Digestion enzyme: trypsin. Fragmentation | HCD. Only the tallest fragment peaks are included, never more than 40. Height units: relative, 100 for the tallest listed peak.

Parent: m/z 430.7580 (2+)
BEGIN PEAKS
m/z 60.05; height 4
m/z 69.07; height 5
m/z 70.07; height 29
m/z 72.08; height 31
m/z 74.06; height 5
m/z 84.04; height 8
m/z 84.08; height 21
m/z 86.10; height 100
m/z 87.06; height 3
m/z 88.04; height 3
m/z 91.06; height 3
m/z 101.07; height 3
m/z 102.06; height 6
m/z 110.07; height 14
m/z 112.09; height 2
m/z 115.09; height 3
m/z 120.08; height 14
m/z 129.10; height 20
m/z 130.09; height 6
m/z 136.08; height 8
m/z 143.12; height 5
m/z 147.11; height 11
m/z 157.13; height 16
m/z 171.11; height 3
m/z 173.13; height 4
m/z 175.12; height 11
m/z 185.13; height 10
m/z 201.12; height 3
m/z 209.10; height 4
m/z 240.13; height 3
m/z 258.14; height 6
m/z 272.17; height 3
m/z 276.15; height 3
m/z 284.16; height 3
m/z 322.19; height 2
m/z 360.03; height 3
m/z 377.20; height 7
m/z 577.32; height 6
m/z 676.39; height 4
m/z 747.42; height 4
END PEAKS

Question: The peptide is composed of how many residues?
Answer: 8 residues in total.

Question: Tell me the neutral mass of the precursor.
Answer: With 1.00728 as the proton mass, (m/z − 1.00728) × 2 = 859.501 Da.

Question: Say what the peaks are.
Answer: {"y1": 147.11, "y2": 276.15, "y3": 377.20, "y5": 577.32, "y6": 676.39, "y7": 747.42, "b2": 185.13, "y1-H2O": 129.10, "y1-NH3": 130.09, "y2-H2O": 258.14, "a2": 157.13, "int(AV-CO)": 143.12, "int(AV)": 171.11, "int(SL-CO)": 173.13, "int(SL)": 201.12, "immonium S": 60.05, "immonium V": 72.08, "immonium T": 74.06, "immonium E-H2O": 84.04, "immonium K-NH3": 84.08, "immonium L/I": 86.10, "immonium E": 102.06}

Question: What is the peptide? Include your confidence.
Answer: IAVSLTEK [99%]

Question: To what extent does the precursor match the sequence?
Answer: Error in ppm: 0.0 (calculated m/z 430.7580).

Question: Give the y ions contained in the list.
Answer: y1, y2, y3, y5, y6 and y7.

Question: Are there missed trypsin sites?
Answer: No, none.